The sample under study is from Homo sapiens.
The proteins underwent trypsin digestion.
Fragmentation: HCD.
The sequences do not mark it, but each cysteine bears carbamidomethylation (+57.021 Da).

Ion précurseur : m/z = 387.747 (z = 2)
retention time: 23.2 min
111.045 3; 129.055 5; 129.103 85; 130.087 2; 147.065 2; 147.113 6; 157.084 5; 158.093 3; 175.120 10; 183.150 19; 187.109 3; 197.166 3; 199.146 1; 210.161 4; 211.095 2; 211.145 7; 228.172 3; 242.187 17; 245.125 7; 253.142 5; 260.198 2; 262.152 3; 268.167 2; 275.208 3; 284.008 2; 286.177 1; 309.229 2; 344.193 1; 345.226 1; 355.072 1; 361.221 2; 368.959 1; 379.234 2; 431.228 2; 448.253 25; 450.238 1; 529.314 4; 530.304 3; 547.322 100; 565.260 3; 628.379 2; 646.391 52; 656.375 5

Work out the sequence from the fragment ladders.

At charge 2+, a precursor m/z of 387.747 gives a neutral mass of 773.479 Da.

y ladder, starting at 19.018 for water plus a proton, read from the C-terminus:
y1 175.120: +156.102 = R
y2 262.152: +87.032 = S
y3 361.221: +99.069 = V
y4 448.253: +87.032 = S
y5 547.322: +99.069 = V
y6 646.391: +99.069 = V
Intact peptide (MH+) less the final y ion: 128.10 = K

Spectrum assigned to KVVSVSR (calc. 773.476 Da).

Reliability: 0.99
Fragment matches: 175.120 y1, 262.152 y2, 361.221 y3, 448.253 y4, 547.322 y5, 646.391 y6, 228.172 b2, 158.093 y1-NH3, 245.125 y2-NH3, 344.193 y3-NH3, 431.228 y4-NH3, 529.314 y5-H2O, 628.379 y6-H2O, 210.161 b2-H2O, 211.145 b2-NH3, 309.229 b3-H2O, 379.234 precursor-NH3++, 187.109 VS internal, 199.146 VV internal, 268.167 VVS-H2O internal, 286.177 VVS internal